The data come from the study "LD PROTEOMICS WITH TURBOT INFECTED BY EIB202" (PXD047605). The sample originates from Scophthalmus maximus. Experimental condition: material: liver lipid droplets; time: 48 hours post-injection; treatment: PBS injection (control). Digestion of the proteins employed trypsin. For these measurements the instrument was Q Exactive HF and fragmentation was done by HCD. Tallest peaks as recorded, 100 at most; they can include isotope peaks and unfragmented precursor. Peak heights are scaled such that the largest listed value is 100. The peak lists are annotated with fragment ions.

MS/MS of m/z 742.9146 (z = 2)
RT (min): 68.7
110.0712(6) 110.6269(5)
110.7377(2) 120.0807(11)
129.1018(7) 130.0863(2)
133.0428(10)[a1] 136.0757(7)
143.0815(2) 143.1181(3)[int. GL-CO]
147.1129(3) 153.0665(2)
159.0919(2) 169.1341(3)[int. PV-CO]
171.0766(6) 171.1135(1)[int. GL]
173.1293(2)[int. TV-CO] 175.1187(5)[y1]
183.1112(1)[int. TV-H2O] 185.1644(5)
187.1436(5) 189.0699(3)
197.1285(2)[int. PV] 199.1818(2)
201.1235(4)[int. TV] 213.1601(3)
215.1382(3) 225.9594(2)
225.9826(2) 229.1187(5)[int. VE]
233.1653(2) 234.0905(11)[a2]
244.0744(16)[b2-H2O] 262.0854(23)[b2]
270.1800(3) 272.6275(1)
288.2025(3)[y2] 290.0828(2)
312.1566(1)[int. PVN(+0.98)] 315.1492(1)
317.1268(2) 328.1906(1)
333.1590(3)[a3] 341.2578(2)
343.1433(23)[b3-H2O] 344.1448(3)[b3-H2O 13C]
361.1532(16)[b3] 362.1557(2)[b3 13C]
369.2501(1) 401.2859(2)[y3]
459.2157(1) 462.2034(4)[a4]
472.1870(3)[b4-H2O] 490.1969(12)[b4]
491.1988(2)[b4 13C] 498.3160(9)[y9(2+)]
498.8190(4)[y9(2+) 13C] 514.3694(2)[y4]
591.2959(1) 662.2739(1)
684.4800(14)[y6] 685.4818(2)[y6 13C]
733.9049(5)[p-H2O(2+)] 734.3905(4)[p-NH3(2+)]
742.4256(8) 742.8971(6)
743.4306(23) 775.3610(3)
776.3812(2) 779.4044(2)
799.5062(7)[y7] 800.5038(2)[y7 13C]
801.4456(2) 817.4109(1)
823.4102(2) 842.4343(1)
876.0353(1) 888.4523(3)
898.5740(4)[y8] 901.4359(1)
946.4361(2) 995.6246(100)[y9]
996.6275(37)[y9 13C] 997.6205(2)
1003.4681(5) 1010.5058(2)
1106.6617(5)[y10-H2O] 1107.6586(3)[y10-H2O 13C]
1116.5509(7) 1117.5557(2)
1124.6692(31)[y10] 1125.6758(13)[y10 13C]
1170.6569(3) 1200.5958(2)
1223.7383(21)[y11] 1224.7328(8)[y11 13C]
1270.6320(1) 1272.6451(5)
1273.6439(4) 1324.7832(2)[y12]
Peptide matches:
1. C(+57.02)TVEPVN(+0.98)GLLLLR	99%
Mods: carbamidomethylation on C1 and deamidation on N7 | Monoisotopic mass: 1483.8069 Da | Precursor mass error: +5.2 ppm | Explained intensity: 70% | Cleavages seen: 11 of 12 | Order not fixed by the main ion series: G8-L9